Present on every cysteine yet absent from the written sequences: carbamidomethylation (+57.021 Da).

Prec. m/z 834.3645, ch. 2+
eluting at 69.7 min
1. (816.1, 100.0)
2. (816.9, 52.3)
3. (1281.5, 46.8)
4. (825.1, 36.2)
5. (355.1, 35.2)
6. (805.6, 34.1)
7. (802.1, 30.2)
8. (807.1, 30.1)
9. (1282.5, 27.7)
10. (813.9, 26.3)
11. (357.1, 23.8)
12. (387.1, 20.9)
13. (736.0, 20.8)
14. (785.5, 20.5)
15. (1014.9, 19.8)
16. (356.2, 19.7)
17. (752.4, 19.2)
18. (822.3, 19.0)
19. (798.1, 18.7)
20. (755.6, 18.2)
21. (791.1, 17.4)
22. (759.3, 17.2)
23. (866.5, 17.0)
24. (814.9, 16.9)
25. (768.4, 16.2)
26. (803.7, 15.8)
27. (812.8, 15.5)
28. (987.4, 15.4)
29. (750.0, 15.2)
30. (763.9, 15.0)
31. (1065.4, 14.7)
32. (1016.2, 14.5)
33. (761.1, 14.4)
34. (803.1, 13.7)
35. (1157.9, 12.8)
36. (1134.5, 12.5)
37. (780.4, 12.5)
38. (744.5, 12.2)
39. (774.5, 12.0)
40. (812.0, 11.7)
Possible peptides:
1. LSGGDDDAAGQFFPEAA (more likely than not)
Interpreted peaks: 387.1 = y4, 802.1 = b9, 803.1 = b9 isotope, 825.1 = parent-H2O++, 866.5 = y8, 987.4 = b11, 1134.5 = b12, 1281.5 = b13, 1282.5 = b13 isotope

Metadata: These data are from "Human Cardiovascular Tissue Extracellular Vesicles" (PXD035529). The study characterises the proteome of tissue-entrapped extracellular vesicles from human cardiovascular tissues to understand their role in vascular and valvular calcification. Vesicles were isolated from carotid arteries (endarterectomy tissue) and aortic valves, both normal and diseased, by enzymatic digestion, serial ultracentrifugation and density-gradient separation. Experimental condition: organism: Homo sapiens; material: aortic valve tissue extracellular vesicles. The peptides result from digestion with trypsin. Note that the data were acquired on Orbitrap Fusion Lumos with CID fragmentation. Fragment tolerance: 0.5 m/z.